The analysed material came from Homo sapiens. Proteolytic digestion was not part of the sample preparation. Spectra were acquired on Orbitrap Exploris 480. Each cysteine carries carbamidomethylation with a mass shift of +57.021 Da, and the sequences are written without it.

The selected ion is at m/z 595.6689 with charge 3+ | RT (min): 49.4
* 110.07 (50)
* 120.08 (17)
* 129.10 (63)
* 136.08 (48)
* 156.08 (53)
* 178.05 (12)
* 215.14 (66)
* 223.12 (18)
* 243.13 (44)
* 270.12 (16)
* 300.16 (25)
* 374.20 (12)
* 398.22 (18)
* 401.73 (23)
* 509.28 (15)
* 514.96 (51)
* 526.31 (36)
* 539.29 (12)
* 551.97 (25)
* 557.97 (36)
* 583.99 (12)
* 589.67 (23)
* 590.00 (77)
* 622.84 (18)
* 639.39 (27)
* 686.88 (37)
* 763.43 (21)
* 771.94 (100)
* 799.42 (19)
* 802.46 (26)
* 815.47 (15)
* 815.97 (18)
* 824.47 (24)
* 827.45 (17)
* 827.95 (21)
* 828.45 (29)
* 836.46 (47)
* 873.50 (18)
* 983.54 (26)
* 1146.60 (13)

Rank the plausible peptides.
- IEGLKEELAYLKKNH | firm, 99%

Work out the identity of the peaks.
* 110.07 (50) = Imm-H
* 120.08 (17) = n/a
* 129.10 (63) = n/a
* 136.08 (48) = Imm-Y
* 156.08 (53) = y1
* 178.05 (12) = n/a
* 215.14 (66) = a2
* 223.12 (18) = n/a
* 243.13 (44) = b2
* 270.12 (16) = y2
* 300.16 (25) = b3
* 374.20 (12) = n/a
* 398.22 (18) = y3
* 401.73 (23) = y6²⁺
* 509.28 (15) = y4-NH3
* 514.96 (51) = y13³⁺
* 526.31 (36) = y4
* 539.29 (12) = n/a
* 551.97 (25) = n/a
* 557.97 (36) = y14³⁺
* 583.99 (12) = n/a
* 589.67 (23) = prec-H2O³⁺
* 590.00 (77) = prec-NH3³⁺
* 622.84 (18) = y10²⁺
* 639.39 (27) = y5
* 686.88 (37) = y11²⁺
* 763.43 (21) = y13-NH3²⁺
* 771.94 (100) = y13²⁺
* 799.42 (19) = b7
* 802.46 (26) = y6
* 815.47 (15) = b14²⁺
* 815.97 (18) = b14²⁺ M+1
* 824.47 (24) = n/a
* 827.45 (17) = y14-H2O²⁺
* 827.95 (21) = y14-NH3²⁺
* 828.45 (29) = y14-NH3²⁺ M+1
* 836.46 (47) = y14²⁺
* 873.50 (18) = y7
* 983.54 (26) = b9
* 1146.60 (13) = b10